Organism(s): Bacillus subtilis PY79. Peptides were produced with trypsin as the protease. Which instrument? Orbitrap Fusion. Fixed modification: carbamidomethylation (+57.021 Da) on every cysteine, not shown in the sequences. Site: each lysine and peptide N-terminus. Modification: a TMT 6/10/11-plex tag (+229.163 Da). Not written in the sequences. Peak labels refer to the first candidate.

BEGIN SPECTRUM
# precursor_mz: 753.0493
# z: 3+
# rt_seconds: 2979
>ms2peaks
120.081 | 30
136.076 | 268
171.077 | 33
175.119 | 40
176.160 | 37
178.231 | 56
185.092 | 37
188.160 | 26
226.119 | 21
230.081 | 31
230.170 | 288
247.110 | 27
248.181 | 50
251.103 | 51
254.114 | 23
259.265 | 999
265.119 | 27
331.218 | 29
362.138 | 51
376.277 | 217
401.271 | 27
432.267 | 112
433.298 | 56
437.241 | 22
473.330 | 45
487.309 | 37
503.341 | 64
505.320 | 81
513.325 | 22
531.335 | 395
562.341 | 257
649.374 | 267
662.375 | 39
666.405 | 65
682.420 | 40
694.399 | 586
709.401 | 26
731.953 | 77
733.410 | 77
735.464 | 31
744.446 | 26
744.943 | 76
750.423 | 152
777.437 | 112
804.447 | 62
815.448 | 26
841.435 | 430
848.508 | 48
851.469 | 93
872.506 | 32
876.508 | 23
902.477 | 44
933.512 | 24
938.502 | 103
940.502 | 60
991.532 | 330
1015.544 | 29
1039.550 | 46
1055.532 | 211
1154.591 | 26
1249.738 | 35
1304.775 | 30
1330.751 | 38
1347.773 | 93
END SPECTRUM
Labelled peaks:
- imm. Y, 136.076
- intact tag, 230.170
- M[+15.9949]V internal, 247.110
- YT internal, 265.119
- b(1), 331.218
- M[+15.9949]VD internal, 362.138
- y(1), 376.277
- b(2), 432.267
- y(2)-H2O, 487.309
- a(3), 503.341
- y(2), 505.320
- b(3)-H2O, 513.325
- b(3), 531.335
- y(3), 562.341
- y(4), 649.374
- a(4), 666.405
- b(4), 694.399
- y(5), 750.423
- b(5)-CH4SO, 777.437
- b(5), 841.435
- y(6), 851.469
- b(6)-CH4SO, 876.508
- y(7), 938.502
- b(6), 940.502
- b(7)-CH4SO, 991.532
- y(8), 1039.550
- b(7), 1055.532
- b(8)-CH4SO, 1154.591
Candidates, best first: {"TTVYM[+15.9949]VDYTSTTSGEK": "very high, 99%"}
Elemental formula: C92[13C]8H159N19[15N]2O35S | Theoretical neutral mass: 2256.1237 Da | Share of listed intensity explained: 64% | Bond coverage: 15 of 15 | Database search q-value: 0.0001 | From protein: Uncharacterized protein YdhK (ydhK, O05503) | Protein positions: 175-190